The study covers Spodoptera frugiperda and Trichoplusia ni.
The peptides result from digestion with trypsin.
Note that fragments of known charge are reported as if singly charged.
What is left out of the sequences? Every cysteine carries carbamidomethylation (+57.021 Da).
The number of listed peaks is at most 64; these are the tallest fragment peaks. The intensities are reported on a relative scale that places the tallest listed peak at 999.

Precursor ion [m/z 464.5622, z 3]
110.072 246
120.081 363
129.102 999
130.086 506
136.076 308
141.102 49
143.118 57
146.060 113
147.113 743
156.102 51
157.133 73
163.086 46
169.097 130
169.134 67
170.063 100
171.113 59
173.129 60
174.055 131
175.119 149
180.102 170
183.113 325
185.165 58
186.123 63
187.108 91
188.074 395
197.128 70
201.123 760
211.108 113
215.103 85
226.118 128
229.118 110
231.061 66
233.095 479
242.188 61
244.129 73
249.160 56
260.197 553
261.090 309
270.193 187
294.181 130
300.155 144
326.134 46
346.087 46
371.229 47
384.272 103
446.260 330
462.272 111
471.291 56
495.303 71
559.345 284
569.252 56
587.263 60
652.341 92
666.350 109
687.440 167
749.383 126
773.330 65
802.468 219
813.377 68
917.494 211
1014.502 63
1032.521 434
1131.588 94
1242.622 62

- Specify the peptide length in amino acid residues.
  It has 12 residues.

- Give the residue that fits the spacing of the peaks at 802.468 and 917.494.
  The residue mass of aspartate (D) is 115.027, which matches the gap of 115.026.

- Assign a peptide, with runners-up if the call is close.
  1. MEVDDDKLGELK (high, 99%)

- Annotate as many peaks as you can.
  * 129.102 = y1-H2O
* 130.086 = y1-NH3
* 147.113 = y1
* 233.095 = a2
* 242.188 = y2-H2O
* 260.197 = y2
* 261.090 = b2
* 300.155 = internal LGE
* 346.087 = internal DDD
* 371.229 = y3-H2O
* 446.260 = y4
* 559.345 = y5
* 687.440 = y6
* 802.468 = y7
* 917.494 = y8
* 1014.502 = y9-H2O
* 1032.521 = y9
* 1131.588 = y10
* 1242.622 = y11-H2O

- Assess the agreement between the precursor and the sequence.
  Referenced to the computed m/z of 464.5623, the error is -0.2 ppm.

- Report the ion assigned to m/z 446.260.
  Peak at m/z 446.260, assigned y4: the last 4 residues (GELK), charge 1+.

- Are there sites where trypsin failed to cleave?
  1 missed, following K7.